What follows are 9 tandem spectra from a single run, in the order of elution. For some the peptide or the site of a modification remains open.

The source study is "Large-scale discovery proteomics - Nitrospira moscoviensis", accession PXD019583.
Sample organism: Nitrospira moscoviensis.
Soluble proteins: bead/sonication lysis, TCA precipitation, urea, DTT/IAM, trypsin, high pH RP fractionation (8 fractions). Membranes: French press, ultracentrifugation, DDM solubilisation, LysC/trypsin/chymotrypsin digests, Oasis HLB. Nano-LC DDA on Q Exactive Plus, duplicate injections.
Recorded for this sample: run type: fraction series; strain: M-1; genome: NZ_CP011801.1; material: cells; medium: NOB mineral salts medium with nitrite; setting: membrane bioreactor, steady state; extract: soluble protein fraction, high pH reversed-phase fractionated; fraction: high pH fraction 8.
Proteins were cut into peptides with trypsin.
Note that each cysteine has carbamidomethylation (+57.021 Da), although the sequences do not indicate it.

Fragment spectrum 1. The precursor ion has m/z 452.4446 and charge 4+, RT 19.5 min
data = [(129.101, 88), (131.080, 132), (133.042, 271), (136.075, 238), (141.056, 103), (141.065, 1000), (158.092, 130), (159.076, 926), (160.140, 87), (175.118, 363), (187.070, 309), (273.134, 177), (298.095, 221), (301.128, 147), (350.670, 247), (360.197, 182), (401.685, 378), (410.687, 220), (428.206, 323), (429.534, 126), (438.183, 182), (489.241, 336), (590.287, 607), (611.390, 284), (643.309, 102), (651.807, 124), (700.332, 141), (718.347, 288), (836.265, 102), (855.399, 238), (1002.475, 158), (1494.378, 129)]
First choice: GEGTCHYFHQTENAR [firm, 99%]
Modifications: only the fixed ones
Formula: C75H107N25O26S
Share of listed intensity explained: 65%
Species: Nitrospira moscoviensis
Fragment matches: 133.04 (immonium C(cam)) | 136.08 (immonium Y) | 158.09 (y1-NH3) | 159.08 (a2) | 175.12 (y1) | 187.07 (b2) | 273.13 (HY-CO internal) | 298.10 (CH internal) | 301.13 (HY internal) | 350.67 (y6-H2O++) | 360.20 (y3) | 428.21 (y7++) | 489.24 (y4) | 590.29 (y5) | 651.81 (y10++) | 700.33 (y6-H2O) | 718.35 (y6) | 855.40 (y7) | 1002.48 (y8)

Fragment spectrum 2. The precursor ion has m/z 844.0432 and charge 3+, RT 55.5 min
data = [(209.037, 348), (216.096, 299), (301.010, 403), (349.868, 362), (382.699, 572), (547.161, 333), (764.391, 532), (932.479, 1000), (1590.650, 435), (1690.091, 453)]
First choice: VFGETTDGCVDESQAPAPQSAYAK as its M+2 isotope [tentative, 60%]
Fragment matches: 216.10 (SQ internal) | 382.70 (y7++) | 764.39 (y7) | 932.48 (y9)

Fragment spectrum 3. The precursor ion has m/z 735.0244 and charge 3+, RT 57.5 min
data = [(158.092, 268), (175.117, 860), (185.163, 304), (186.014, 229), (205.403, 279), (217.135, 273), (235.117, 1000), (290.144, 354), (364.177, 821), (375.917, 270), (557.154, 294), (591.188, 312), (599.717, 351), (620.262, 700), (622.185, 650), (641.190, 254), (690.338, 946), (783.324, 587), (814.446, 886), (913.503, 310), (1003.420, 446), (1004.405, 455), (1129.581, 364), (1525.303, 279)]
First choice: SSKPGTLISASGIGYYGASDDR as its M+1 isotope [tentative, 60%]
Fragment matches: 158.09 (y1-NH3) | 175.12 (y1) | 290.14 (y2) | 620.26 (y6) | 783.32 (y7) | 1003.42 (y9)

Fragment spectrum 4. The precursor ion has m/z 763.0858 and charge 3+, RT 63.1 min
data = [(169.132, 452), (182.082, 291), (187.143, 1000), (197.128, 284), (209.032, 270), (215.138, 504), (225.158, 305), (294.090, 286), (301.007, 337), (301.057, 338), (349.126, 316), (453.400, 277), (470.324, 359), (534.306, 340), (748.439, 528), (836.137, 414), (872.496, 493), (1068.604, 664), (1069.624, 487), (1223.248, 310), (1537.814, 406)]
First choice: TLSPLHVPSGPMPVFAEHLKK as its M+2 isotope [tentative, 60%]
Fragment matches: 187.14 (a2) | 197.13 (b2-H2O) | 215.14 (b2) | 748.44 (b7) | 872.50 (y7) | 1068.60 (y9) | 1537.81 (y14)

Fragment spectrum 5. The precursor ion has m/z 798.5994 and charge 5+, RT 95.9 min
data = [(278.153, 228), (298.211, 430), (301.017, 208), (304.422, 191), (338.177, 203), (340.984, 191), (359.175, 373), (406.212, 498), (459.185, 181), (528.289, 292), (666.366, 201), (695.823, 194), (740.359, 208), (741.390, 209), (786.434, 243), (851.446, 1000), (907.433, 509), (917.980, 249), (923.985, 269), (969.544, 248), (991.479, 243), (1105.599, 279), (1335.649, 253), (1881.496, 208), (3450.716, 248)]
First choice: VVVITPEYNPTAYRADYWM(ox)PLRPESDGALFLGAMK as its M+2 isotope [tentative, 50%]
Fragment matches: 278.15 (y2) | 298.21 (b3) | 406.21 (y4) | 666.37 (y6) | 851.45 (y16++) | 991.48 (y26+++) | 1335.65 (y13) | 3450.72 (b30-H2O)

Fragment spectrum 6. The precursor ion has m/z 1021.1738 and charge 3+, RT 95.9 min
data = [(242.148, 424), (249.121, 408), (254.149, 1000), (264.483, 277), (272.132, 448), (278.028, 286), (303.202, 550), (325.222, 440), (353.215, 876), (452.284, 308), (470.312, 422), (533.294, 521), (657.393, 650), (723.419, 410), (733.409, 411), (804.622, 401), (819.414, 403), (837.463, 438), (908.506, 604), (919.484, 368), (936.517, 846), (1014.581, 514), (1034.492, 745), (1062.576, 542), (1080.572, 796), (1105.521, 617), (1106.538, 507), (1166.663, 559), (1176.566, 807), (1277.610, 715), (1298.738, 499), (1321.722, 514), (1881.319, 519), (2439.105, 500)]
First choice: DRPLGALNVGSLQDEAFTAADADSLTEVGK as its M+1 isotope [good, 90%]
Modifications: none
Formula: C130H210N36O49
Share of listed intensity explained: 54%
Species: Nitrospira moscoviensis
Fragment matches: 242.15 (LQ internal) | 249.12 (FT internal) | 272.13 (b2) | 303.20 (y3) | 452.28 (PLGAL internal) | 533.29 (y5) | 723.42 (b7) | 733.41 (y7) | 837.46 (b8) | 919.48 (y9) | 936.52 (b9) | 1034.49 (y10) | 1062.58 (b11-H2O) | 1080.57 (b11) | 1105.52 (y11) | 1176.57 (y12) | 1277.61 (y13) | 1321.72 (b13)

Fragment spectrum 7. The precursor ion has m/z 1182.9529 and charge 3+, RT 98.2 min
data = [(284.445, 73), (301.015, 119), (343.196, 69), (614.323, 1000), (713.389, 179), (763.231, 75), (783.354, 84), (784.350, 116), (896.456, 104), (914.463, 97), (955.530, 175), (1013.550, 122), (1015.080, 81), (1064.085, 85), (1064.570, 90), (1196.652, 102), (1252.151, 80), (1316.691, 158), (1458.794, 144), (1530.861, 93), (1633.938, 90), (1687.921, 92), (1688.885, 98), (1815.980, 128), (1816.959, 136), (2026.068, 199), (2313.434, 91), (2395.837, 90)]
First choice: IQTQTDNIIQTYTPIGASAASGFLVNKVPLGDGR as its M+1 isotope [good, 90%]
Modifications: none
Formula: C156H253N43O51
Share of listed intensity explained: 69%
Species: Nitrospira moscoviensis
Fragment matches: 343.20 (b3) | 614.32 (y6) | 713.39 (y7) | 783.35 (b7-H2O) | 784.35 (b7-NH3) | 896.46 (b8-H2O) | 914.46 (b8) | 955.53 (y9) | 1013.55 (y21++) | 1064.09 (y22++) | 1316.69 (y26++) | 1458.79 (y14) | 1687.92 (y17) | 1815.98 (y19) | 2026.07 (y21)

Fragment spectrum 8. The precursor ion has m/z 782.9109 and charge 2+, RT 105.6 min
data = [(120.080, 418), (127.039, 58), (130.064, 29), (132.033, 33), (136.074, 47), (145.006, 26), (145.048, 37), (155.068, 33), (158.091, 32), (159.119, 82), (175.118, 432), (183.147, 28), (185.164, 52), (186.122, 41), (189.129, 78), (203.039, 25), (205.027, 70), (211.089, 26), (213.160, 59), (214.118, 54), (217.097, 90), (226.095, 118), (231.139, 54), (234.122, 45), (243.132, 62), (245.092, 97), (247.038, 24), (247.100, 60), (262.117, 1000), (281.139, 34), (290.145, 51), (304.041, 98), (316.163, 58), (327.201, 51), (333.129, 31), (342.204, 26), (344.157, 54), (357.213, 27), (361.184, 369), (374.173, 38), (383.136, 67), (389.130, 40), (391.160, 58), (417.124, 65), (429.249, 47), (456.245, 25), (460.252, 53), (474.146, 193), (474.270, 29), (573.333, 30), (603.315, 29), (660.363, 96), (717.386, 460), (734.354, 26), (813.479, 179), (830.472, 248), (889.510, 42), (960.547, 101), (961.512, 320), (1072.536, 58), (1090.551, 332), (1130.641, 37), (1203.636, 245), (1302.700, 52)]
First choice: FNVLEMIGSLVADR as its M+1 isotope [firm, 99%]
Modifications: none
Formula: C69H114N18O21S
Share of listed intensity explained: 71%
Species: Nitrospira moscoviensis
Fragment matches: 120.08 (immonium F) | 158.09 (y1-NH3) | 175.12 (y1) | 185.16 (VL-CO internal) | 186.12 (NV-CO internal) | 213.16 (VL internal) | 214.12 (NV internal) | 234.12 (a2) | 243.13 (LE internal) | 245.09 (b2-NH3) | 262.12 (b2) | 290.15 (y2) | 327.20 (NVL internal) | 342.20 (VLE internal) | 344.16 (b3-NH3) | 357.21 (GSLV internal) | 361.18 (b3) | 374.17 (LEM internal) | 456.25 (NVLE internal) | 460.25 (y4) | 474.27 (b4) | 573.33 (y5) | 603.32 (b5) | 660.36 (y6) | 717.39 (y7) | 734.35 (b6) | 830.47 (y8) | 961.51 (y9) | 1072.54 (y10-H2O) | 1090.55 (y10) | 1203.64 (b11) | 1302.70 (y12)

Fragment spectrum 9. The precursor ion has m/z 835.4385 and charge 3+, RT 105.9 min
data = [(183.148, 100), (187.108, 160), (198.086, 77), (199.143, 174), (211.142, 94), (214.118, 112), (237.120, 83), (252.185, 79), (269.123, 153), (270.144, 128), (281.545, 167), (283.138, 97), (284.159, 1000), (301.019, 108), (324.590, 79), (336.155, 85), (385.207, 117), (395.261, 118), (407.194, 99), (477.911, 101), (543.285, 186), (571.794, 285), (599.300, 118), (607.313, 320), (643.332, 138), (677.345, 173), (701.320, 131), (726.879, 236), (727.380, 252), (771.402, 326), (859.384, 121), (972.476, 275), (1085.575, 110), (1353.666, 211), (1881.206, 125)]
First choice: VVMNQETGLLGAASVAAALAAYTP(ox)AP as its M+2 isotope [speculative, 35%] / VVM(ox)NQETGLLGAASVAAALAAYTPAP as its M+2 isotope [speculative, 20%]
Fragment matches, assuming the first: 187.11 (y2) | 199.14 (b2) | 701.32 (b6) | 859.38 (b8) | 972.48 (b9) | 1085.58 (b10) | 1353.67 (b14-H2O)